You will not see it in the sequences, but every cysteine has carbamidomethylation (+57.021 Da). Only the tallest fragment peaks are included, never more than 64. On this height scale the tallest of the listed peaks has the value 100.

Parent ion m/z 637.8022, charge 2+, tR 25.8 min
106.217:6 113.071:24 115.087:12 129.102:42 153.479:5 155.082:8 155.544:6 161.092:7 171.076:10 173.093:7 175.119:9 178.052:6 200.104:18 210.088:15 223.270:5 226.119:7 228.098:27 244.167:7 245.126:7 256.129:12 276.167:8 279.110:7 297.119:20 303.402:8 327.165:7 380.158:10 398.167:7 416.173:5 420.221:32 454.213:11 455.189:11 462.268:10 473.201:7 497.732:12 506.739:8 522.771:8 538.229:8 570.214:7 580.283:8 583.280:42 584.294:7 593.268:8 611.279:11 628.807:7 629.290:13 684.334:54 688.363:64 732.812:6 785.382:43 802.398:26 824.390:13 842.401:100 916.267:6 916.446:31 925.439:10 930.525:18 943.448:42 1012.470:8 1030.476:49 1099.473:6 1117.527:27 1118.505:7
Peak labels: 175.119 = y1 +R, 276.167 = y2 +T, 462.268 = y4 +SV, 688.363 = y6 +PE, 802.398 = y7 +N, 916.446 = y8 +N, 522.771 = y9^2 +K, 580.283 = y10^2 +D, 473.201 = b4, 785.382 = y7-17, 455.189 = b4-18, 570.214 = b5-17, 398.167 = b7-18^2, 628.807 = prec-18^2, 629.290 = prec-17^2
Assignment: DDKNNPESVTR
Assignment confidence: 0.99
Alternative assignments: none
PTMs: none | Calculated mass: 1273.5899 Da | Intensity explained: 25% | Cleavages seen: 8 of 10 | Precursor neutral mass: 1273.590 Da

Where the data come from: For digestion, trypsin was used. Instrument and fragmentation method: Q Exactive, HCD.